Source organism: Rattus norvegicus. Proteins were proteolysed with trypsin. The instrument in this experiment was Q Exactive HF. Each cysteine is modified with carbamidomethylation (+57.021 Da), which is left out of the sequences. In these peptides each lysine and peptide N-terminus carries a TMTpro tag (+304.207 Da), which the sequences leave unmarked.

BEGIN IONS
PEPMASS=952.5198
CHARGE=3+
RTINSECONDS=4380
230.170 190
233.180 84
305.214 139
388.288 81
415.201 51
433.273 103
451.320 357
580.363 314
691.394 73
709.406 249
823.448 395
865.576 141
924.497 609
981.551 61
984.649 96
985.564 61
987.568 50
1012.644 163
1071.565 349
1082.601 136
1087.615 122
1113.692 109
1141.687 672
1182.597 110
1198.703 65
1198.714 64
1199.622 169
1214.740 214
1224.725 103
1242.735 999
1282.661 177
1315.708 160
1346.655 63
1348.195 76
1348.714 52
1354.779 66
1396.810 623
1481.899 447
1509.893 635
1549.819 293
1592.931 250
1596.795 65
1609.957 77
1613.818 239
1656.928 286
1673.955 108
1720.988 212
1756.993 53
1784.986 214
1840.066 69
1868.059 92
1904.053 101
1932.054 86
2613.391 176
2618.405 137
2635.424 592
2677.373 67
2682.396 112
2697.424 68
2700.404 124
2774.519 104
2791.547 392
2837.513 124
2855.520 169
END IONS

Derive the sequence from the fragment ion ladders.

At charge 3+, a precursor m/z of 952.5198 gives a neutral mass of 2854.538 Da.

y-ion series, C-terminus onward, starting at 19.018 (water plus a proton):
y1 451.320: +432.302 = K(+304.21)
y2 580.363: +129.043 = E
y3 709.406: +129.043 = E
y4 823.448: +114.042 = N
y5 924.497: +101.049 = T
y6 1071.565: +147.068 = F
y7 1199.622: +128.057 = Q
y8 1346.655: +147.033 = M(+15.99)
y? 1613.818: +267.163 = an open gap
Interval from the last y ion to the full peptide (MH+): 1241.73 = an open gap

b series (read from the N-terminus; start 1.007, a proton):
b1 433.273: +432.266 = Q with the terminal +304.21
b2 865.576: +432.303 = K(+304.21)
b3 1012.644: +147.068 = F
b4 1141.687: +129.043 = E
b5 1242.735: +101.048 = T
b7 1396.810: +154.075 = perhaps G + P (order unknown)
b8 1509.893: +113.083 = L/I
b9 1656.928: +147.035 = M(+15.99)
b10 1784.986: +128.058 = Q
b11 1932.054: +147.068 = F

Reading, N- to C-terminus: QKFET[154.075]LM(ox)QFTNEEK (unresolved stretches are given as masses). Any L could be I.

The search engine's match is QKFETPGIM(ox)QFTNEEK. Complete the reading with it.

154.075: PG, 154.074 by calculation
Peptide mass: 2854.536 Da (calculated).

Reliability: 99%
Ions assigned:
305.214 → cleaved tag
415.201 → int. PGIM(ox)
433.273 → b1
451.320 → y1
580.363 → y2
691.394 → y3-H2O
709.406 → y3
823.448 → y4
865.576 → b2
924.497 → y5
984.649 → a3
1012.644 → b3
1071.565 → y6
1113.692 → a4
1141.687 → b4
1182.597 → y7-NH3
1199.622 → y7
1214.740 → a5
1224.725 → b5-H2O
1242.735 → b5
1282.661 → y8-CH4SO
1346.655 → y8
1396.810 → b7
1481.899 → a8
1509.893 → b8
1549.819 → y11-CH4SO
1592.931 → b9-CH4SO
1596.795 → y11-NH3
1613.818 → y11
1656.928 → b9
1720.988 → b10-CH4SO
1756.993 → a10
1784.986 → b10
1868.059 → b11-CH4SO
1904.053 → a11
1932.054 → b11